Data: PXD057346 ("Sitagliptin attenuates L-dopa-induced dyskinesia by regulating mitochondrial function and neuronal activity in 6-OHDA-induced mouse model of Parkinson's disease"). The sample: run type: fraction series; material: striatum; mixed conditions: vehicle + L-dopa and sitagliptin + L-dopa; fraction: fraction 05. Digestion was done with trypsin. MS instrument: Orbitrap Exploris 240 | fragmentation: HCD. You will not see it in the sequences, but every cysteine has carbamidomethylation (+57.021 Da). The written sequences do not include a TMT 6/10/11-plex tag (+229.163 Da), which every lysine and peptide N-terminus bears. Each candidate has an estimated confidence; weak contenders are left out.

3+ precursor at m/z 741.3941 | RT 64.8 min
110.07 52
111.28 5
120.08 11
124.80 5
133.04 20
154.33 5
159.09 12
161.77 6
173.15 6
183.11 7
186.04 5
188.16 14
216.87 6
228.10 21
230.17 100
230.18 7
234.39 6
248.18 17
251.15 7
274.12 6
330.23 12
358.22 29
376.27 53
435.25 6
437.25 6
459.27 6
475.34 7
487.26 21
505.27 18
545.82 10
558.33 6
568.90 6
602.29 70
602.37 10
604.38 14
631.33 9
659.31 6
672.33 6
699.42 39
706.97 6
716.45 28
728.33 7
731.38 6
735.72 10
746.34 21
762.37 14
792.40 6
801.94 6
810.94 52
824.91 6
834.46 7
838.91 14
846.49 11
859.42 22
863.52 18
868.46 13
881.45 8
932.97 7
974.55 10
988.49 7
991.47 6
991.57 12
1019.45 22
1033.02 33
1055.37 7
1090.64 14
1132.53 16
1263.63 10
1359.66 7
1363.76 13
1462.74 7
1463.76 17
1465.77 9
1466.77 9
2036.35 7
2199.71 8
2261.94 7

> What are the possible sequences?
QEDGSLCLVQFPSRK (confidence 99%)

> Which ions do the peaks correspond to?
- 120.08: imm(F)
- 133.04: imm(C(cam))
- 230.17: tag ion
- 274.12: int. LC
- 330.23: a1+
- 358.22: b1+
- 376.27: y1+
- 459.27: a2+
- 487.26: b2+
- 545.82: y7++
- 602.29: b3+
- 659.31: b4+
- 699.42: y4-NH3+
- 716.45: y4+
- 728.33: b5-H2O+
- 735.72: p-NH3+++
- 746.34: b5+
- 801.94: y12-H2O++
- 810.94: y12++
- 846.49: y5-NH3+
- 859.42: b6+
- 863.52: y5+
- 868.46: y13++
- 932.97: y14++
- 974.55: y6-NH3+
- 991.57: y6+
- 1019.45: b7+
- 1090.64: y7+
- 1132.53: b8+
- 1359.66: b10+
- 1363.76: y9+

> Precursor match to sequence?
The calculated m/z is 741.4050, so the error is -14.7 ppm.